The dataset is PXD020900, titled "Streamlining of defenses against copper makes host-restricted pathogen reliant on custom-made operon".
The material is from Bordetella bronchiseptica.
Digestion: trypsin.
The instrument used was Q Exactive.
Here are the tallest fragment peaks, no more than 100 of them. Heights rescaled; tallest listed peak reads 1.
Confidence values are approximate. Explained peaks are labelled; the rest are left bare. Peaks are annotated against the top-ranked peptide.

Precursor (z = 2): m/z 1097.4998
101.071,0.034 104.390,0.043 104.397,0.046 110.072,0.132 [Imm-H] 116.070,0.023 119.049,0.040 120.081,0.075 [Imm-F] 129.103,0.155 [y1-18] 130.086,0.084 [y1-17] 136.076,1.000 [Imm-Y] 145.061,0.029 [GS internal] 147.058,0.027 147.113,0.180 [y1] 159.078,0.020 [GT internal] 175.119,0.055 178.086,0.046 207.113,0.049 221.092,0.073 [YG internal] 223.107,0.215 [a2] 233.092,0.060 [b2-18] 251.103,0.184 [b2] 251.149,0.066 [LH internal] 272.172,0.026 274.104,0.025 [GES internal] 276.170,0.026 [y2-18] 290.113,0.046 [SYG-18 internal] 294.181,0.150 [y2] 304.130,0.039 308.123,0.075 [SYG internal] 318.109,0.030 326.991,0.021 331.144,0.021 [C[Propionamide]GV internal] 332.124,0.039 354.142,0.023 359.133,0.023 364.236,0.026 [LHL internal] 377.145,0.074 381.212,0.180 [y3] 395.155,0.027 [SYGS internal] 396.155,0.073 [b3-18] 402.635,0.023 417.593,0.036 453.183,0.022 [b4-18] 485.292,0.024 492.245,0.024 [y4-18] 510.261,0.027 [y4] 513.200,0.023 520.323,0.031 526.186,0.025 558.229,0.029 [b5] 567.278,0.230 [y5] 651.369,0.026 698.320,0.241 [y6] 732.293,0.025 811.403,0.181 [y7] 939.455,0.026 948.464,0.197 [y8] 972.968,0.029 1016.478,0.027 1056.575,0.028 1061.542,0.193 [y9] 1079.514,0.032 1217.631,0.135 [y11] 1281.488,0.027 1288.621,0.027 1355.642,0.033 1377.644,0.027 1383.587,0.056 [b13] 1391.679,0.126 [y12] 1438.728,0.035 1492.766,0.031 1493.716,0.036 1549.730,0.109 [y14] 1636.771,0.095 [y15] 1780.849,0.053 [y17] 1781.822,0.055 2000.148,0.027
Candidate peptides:
#1 YSYGSSGTC[Propionamide]GVLHLMGESFK (high)
Bond coverage: 15 of 19 | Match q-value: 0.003 | Taxon: Bordetella bronchiseptica | Order taken from the database: Y1-S2, G4-S5, G7-T8, G10-V11